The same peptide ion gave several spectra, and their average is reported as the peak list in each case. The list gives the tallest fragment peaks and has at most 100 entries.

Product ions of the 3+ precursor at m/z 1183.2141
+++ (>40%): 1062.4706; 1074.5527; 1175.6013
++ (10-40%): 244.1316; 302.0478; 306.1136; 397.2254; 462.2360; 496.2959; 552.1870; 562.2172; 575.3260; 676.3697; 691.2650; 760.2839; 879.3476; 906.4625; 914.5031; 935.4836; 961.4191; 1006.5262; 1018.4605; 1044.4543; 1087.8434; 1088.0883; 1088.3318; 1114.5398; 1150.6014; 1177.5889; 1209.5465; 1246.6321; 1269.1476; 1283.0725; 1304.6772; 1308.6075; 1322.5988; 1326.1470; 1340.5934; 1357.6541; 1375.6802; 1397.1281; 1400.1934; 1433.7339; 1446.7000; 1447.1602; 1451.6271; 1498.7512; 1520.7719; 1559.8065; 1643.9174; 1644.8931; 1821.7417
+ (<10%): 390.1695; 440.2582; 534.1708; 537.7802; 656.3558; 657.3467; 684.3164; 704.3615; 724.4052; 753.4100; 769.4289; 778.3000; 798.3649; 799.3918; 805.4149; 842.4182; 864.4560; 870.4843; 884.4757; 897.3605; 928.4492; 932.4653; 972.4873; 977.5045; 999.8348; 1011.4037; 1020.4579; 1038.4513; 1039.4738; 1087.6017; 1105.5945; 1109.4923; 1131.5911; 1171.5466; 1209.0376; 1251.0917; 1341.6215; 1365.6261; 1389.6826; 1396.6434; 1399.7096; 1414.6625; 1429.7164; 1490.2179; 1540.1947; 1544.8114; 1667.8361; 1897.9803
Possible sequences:
- M(+15.99)GTMDPTFNPVITDDSAAFSEQAVAAMEKELSK, fair, 75%
- MGTM(+15.99)DPTFNPVITDDSAAFSEQAVAAMEKELSK, speculative, 10%
Organism: Escherichia coli
Ion assignments (first sequence):
306.1136 b3
534.1708 b5-H2O
552.1870 b5
864.4560 y7
879.3476 b8-H2O
897.3605 b8
935.4836 y8
1006.5262 y9
1011.4037 b9
1044.4543 b10-CH4SO
1087.6017 y10-H2O
1105.5945 y10
1114.5398 y21^2+
1177.5889 precursor-NH3^3+
1269.1476 y24^2+
1304.6772 y12
1326.1470 y25^2+
1357.6541 b13-CH4SO
1399.7096 y26^2+
1400.1934 y26^2+ M+1
1433.7339 y13
1490.2179 y28-NH3^2+
1498.7512 y28^2+
1520.7719 y14
1667.8361 y15

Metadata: The sample was obtained from Escherichia coli. Fragmentation | HCD.